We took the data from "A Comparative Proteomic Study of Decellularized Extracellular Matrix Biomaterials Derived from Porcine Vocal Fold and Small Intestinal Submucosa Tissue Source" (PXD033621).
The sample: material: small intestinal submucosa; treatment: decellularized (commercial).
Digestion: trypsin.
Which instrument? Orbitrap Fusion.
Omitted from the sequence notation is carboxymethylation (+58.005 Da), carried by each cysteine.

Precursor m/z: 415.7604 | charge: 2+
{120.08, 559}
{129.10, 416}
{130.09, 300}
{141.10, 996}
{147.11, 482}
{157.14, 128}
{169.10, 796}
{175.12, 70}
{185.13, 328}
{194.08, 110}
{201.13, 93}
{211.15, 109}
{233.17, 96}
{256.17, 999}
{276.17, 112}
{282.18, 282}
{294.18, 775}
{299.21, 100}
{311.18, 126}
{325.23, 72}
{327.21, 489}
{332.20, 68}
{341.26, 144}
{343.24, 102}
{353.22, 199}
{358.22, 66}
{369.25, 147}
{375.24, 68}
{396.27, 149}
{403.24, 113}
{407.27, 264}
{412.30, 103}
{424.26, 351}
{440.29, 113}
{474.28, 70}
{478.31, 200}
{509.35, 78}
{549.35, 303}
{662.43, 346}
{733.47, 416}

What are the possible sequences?
PALAALFK
Chance of being right: 99%

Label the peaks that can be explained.
  120.08 imm(F)
  129.10 y1-H2O
  130.09 y1-NH3
  141.10 a2
  147.11 y1
  157.14 int(AL-CO)
  169.10 b2
  185.13 int(AL)
  256.17 int(ALA)
  276.17 y2-H2O
  282.18 b3
  294.18 y2
  325.23 a4
  327.21 int(ALAA)
  332.20 int(ALF)
  353.22 b4
  369.25 int(LAAL)
  396.27 a5
  403.24 int(AALF)
  407.27 y3
  424.26 b5
  478.31 y4
  549.35 y5
  662.43 y6
  733.47 y7

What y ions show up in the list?
y1, y2, y3, y4, y5, y6 and y7.